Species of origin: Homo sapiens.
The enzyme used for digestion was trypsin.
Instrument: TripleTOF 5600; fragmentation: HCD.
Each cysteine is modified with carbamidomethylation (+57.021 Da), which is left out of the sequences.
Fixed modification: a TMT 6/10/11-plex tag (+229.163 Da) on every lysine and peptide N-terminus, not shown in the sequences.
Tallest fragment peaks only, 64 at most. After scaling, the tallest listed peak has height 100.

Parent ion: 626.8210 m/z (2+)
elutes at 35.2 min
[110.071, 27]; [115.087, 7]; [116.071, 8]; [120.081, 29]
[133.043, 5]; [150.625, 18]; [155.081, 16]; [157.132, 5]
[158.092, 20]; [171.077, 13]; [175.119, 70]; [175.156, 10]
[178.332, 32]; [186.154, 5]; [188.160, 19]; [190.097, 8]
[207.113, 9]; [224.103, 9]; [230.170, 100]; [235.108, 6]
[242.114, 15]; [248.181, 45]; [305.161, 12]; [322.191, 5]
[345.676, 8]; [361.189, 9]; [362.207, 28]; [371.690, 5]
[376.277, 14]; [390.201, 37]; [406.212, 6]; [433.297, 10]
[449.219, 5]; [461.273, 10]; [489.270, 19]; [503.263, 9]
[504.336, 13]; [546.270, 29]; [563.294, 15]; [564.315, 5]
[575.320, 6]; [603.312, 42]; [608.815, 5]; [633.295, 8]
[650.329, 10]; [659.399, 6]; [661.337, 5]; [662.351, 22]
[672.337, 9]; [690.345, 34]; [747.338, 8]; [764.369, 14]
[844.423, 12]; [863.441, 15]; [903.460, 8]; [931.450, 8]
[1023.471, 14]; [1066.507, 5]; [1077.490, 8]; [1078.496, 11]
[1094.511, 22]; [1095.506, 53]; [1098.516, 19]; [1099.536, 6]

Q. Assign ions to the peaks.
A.
F immonium 120.08
C(cam) immonium 133.04
int(PG) 155.08
y1-NH3 158.09
y1 175.12
int(SF-CO) 207.11
int(SPG-H2O) 224.10
cleaved tag 230.17
int(SF) 235.11
int(SPG) 242.11
y2-NH3 305.16
y2 322.19
a1 362.21
b1 390.20
y4-NH3 449.22
a2 461.27
b2 489.27
y5-NH3 546.27
y5 563.29
a3 575.32
b3 603.31
y6-NH3 633.30
y6 650.33
a4 662.35
b4-H2O 672.34
b4 690.35
y7-NH3 747.34
y7 764.37
b6 844.42
y8 863.44
a7 903.46
b7 931.45

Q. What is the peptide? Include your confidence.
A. CVNSPGSFR
Est. probability: 99%

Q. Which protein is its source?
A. Fibulin-1 (FBLN1, P23142), residues 373 to 381.

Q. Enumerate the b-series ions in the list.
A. b1, b2, b3, b4, b6 and b7.

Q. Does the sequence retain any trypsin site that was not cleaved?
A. It has none.

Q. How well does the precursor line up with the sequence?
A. m/z (calc) = 626.8189; error = +3.3 ppm.